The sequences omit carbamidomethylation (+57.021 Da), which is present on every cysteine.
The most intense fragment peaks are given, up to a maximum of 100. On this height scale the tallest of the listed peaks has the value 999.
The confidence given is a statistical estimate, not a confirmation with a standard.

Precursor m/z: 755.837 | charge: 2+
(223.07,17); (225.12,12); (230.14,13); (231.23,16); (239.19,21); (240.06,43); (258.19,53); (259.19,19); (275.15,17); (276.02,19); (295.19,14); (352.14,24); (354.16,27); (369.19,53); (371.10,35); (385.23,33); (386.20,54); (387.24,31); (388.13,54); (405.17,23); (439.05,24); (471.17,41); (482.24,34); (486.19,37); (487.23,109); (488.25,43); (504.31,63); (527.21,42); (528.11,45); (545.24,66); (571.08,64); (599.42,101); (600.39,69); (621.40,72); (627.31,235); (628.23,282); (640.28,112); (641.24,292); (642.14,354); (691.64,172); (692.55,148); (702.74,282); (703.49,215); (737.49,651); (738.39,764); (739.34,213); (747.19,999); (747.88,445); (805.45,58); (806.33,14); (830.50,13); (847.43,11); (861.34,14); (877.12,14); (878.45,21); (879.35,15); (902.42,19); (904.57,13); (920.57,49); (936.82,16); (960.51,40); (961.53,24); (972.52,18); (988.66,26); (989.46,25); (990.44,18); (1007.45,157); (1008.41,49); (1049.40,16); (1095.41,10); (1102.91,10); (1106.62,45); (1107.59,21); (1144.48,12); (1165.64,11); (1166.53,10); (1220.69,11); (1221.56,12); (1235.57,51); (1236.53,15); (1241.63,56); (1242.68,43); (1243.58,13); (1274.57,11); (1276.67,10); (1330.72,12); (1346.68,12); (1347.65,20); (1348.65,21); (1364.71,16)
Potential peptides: {"TQLQGDNYGEEEK": "fairly high, 95%"}
Mods: none
Formula: C62H95N17O27
Theoretical neutral mass: 1509.6583 Da
Explained intensity: 24%
Bonds covered: 6 of 12
Taxon: Saccharomyces cerevisiae
Precursor neutral mass: 1509.659 Da
Residues the ladder does not order: T1-Q2, L3-Q4, D6-Y8, G9-E10, E12-K13
Assignments: 258.19 y2-18; 388.13 y3-17; 405.17 y3; 471.17 b4; 528.11 b5; 641.24 y11^2; 747.19 precursor-18^2; 920.57 b8; 960.51 b9-17; 961.53 b9-17 13C; 1106.62 b10; 1107.59 b10 13C; 1235.57 b11; 1236.53 b11 13C; 1347.65 b12-17; 1348.65 b12-17 13C

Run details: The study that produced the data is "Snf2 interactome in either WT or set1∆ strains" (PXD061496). The sample originates from Saccharomyces cerevisiae. Sample details: material: Snf2-GFP affinity purification; extract: GFP nanobody pull-down, in-gel trypsin digest. The protease here was trypsin. These spectra were measured on Orbitrap Fusion. The fragment scans are low resolution (about ±0.5 m/z).